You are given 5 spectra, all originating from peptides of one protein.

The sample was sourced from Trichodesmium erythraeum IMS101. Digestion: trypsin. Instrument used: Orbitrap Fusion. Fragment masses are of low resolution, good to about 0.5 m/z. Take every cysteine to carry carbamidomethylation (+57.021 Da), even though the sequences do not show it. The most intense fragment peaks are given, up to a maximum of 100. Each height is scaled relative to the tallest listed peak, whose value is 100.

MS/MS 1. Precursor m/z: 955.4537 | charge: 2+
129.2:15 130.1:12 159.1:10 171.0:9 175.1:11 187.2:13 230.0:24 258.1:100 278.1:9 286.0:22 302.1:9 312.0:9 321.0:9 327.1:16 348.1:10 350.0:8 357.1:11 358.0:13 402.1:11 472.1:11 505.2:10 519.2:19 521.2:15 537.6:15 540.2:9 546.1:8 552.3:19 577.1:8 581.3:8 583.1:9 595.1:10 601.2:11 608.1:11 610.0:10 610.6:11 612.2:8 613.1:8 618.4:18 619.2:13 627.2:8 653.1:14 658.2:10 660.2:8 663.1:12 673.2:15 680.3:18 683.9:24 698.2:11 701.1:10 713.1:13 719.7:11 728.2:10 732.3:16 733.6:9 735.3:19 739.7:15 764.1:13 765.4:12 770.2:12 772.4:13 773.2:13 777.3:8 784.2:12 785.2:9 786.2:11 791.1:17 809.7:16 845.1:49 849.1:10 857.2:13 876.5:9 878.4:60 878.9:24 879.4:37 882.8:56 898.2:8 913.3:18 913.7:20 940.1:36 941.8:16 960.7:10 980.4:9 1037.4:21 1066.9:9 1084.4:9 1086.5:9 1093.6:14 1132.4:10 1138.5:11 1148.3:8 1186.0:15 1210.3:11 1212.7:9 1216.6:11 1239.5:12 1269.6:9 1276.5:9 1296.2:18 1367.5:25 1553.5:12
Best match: AWVWDDSGDPTKYEIK
Confidence in the match: near certain, 99%
Peaks accounted for:
159.1 → imm(W)
230.0 → a2+
258.1 → b2+
357.1 → b3+
552.3 → y4+
627.2 → y11++
658.2 → b5+
680.3 → y5+
773.2 → b6+
777.3 → y13++
878.4 → y7+
882.8 → b15++
1367.5 → y12+
1553.5 → y13+

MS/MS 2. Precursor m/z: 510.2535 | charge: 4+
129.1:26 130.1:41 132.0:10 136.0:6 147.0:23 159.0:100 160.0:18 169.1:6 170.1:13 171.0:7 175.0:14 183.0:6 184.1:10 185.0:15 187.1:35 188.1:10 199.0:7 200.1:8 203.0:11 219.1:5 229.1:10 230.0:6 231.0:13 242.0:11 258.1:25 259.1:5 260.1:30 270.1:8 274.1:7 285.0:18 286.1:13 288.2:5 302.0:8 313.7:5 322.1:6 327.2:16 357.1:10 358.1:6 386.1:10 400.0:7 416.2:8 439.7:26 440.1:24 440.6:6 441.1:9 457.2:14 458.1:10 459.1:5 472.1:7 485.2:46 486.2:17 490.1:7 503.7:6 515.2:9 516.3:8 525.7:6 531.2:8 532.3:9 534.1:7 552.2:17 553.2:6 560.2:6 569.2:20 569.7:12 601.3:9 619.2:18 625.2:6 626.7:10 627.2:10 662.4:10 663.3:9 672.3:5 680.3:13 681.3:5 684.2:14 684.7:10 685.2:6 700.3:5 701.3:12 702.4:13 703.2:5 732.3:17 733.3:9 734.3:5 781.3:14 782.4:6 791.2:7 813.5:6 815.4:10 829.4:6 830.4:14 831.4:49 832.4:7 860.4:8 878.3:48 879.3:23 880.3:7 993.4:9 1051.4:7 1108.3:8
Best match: KAWVWDDSGDPTKYEIK
Confidence in the match: near certain, 99%
Peaks accounted for:
129.1 → y1-H2O+
136.0 → imm(Y)
147.0 → y1+
159.0 → imm(W)
183.0 → b2-NH3+
200.1 → b2+
260.1 → y2+
386.1 → b3+
439.7 → y7++
457.2 → a4+
485.2 → b4+
486.2 → b4+ iso1
525.7 → y9++
534.1 → y4-H2O+
552.2 → y4+
553.2 → y4+ iso1
569.2 → y10++
627.2 → y11++
662.4 → y5-H2O+
680.3 → y5+
681.3 → y5+ iso1
684.2 → y12++
781.3 → y6+
782.4 → y6+ iso1
860.4 → y7-H2O+
878.3 → y7+
879.3 → y7+ iso1
993.4 → y8+

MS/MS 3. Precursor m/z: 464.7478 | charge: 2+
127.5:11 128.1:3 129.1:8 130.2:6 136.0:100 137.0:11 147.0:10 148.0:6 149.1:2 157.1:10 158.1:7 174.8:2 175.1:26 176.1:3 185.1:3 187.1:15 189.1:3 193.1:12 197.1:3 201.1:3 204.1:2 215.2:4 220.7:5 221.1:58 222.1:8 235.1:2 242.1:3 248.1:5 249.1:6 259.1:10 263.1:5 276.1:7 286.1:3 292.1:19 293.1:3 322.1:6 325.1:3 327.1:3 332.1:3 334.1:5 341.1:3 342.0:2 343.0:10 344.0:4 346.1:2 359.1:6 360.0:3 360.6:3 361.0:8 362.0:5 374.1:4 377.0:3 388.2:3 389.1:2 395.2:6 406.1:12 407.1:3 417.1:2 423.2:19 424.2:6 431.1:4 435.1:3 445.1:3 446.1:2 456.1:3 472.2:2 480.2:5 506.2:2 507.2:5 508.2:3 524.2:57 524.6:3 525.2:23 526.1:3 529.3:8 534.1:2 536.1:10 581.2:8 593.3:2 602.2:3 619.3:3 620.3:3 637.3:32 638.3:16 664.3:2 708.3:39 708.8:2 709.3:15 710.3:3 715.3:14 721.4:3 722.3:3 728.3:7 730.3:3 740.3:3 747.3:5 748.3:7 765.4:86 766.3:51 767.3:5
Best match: YGALTFTR
Confidence in the match: near certain, 99%
Peaks accounted for:
157.1 → y1-H2O+
175.1 → y1+
193.1 → a2+
221.1 → b2+
259.1 → y2-NH3+
276.1 → y2+
292.1 → b3+
406.1 → y3-NH3+
407.1 → y3-NH3+ iso1
423.2 → y3+
424.2 → y3+ iso1
507.2 → y4-NH3+
524.2 → y4+
619.3 → y5-H2O+
637.3 → y5+
638.3 → y5+ iso1
708.3 → y6+
748.3 → y7-NH3+
765.4 → y7+
766.3 → y7+ iso1

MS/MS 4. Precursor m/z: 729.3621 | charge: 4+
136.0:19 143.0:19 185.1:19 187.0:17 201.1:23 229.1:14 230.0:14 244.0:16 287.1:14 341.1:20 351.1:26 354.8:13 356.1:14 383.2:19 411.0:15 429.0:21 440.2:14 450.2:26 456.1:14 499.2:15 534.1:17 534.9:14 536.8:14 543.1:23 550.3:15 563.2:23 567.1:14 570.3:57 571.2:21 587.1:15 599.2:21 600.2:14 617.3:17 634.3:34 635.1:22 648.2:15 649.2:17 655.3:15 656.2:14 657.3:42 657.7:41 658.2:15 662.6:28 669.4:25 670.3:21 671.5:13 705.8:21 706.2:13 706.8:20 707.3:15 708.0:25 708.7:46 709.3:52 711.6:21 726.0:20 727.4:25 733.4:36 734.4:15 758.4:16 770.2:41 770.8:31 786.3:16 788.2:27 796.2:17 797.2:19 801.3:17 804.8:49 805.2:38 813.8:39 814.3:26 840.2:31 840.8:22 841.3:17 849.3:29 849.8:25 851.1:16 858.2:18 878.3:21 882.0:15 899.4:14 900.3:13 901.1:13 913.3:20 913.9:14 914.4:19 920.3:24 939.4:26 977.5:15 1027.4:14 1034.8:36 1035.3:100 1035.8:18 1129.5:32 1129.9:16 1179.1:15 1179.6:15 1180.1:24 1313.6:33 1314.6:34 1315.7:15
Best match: LVEMHADSREEIESAQAGDIVAIVGM[Oxidation]K
Confidence in the match: near certain, 99%
Peaks accounted for:
185.1 → a2+
341.1 → b6++
351.1 → y3+
450.2 → y4+
563.2 → y5+
617.3 → y6-NH3+
634.3 → y6+
705.8 → b12++
733.4 → y7+
734.4 → y7+ iso1
770.2 → b13++
796.2 → b7+
813.8 → b14++
849.3 → b15++
913.3 → b16++
977.5 → b18++
1035.3 → b19++

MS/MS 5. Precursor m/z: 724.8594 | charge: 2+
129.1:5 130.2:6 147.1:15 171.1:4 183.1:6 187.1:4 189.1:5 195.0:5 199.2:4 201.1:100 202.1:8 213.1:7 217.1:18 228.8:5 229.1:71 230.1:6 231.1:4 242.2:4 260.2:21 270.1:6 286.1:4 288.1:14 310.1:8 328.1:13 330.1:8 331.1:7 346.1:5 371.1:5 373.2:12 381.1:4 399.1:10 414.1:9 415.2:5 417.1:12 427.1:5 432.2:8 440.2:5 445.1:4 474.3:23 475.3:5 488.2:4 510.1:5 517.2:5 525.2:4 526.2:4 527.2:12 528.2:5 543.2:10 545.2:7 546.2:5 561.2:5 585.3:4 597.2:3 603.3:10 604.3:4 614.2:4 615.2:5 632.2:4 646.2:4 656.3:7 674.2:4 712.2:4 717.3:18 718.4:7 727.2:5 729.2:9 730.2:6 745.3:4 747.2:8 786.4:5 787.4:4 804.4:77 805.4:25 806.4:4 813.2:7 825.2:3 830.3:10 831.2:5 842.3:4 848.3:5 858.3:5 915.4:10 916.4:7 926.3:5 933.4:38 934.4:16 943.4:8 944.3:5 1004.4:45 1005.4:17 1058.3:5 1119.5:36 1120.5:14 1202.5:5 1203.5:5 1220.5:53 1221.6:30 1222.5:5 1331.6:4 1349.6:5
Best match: VETDAESNETIIK
Confidence in the match: near certain, 99%
Peaks accounted for:
129.1 → y1-H2O+
147.1 → y1+
201.1 → a2+
229.1 → b2+
242.2 → y2-H2O+
260.2 → y2+
330.1 → b3+
373.2 → y3+
417.1 → a4+
427.1 → b4-H2O+
445.1 → b4+
474.3 → y4+
475.3 → y4+ iso1
488.2 → a5+
585.3 → y5-H2O+
603.3 → y5+
604.3 → y5+ iso1
717.3 → y6+
718.4 → y6+ iso1
786.4 → y7-H2O+
804.4 → y7+
805.4 → y7+ iso1
915.4 → y8-H2O+
933.4 → y8+
934.4 → y8+ iso1
1004.4 → y9+
1005.4 → y9+ iso1
1058.3 → b10-H2O+
1119.5 → y10+
1120.5 → y10+ iso1
1202.5 → y11-H2O+
1220.5 → y11+
1221.6 → y11+ iso1
1331.6 → y12-H2O+
1349.6 → y12+

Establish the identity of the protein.
Elongation factor G 2 (fusA2, Q10W80).

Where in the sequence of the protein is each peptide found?
KAWVWDDSGDPTKYEIK (180-196), AWVWDDSGDPTKYEIK (181-196), YGALTFTR (320-327), LVEMHADSREEIESAQAGDIVAIVGMK (353-379), VETDAESNETIIK (437-449).

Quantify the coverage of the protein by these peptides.
65 of 697 residues; coverage 9%.